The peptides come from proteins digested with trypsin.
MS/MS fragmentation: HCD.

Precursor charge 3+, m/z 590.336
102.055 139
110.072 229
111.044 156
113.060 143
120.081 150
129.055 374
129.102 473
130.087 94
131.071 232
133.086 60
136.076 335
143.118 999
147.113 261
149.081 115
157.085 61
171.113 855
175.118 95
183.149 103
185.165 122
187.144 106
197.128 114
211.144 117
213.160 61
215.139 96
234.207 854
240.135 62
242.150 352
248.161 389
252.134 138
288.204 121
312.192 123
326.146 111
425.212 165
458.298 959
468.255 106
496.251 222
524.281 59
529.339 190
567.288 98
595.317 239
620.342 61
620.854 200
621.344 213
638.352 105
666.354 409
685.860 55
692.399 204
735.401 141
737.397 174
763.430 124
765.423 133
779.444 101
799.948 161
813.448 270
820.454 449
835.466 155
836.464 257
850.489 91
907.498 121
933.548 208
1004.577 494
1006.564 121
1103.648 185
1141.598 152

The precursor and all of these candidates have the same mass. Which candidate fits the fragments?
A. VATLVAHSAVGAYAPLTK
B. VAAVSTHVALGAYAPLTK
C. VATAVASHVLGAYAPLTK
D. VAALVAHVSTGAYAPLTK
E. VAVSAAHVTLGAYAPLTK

VAAVSTHVALGAYAPLTK, labeled B. The number of matched b and y ions is 13 for A, 19 for B, 14 for C, 12 for D and 14 for E.

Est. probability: 99%
Annotated peaks: 147.11 (y1) | 248.16 (y2) | 458.30 (y4) | 529.34 (y5) | 692.40 (y6) | 763.43 (y7) | 820.45 (y8) | 933.55 (y9) | 1004.58 (y10) | 1103.65 (y11) | 620.85 (y12^2) | 799.95 (y16^2) | 835.47 (y17^2) | 171.11 (b2) | 242.15 (b3) | 666.35 (b7) | 765.42 (b8) | 836.46 (b9) | 1006.56 (b11) | 129.10 (y1-18) | 130.09 (y1-17) | 143.12 (a2) | 183.15 (PL-28 internal) | 187.14 (LT-28 internal) | 197.13 (LT-18 internal) | 211.14 (PL internal) | 215.14 (LT internal) | 312.19 (PLT internal) | 326.15 (STH internal) | 425.21 (VSTH internal) | 110.07 (H immonium) | 136.08 (Y immonium)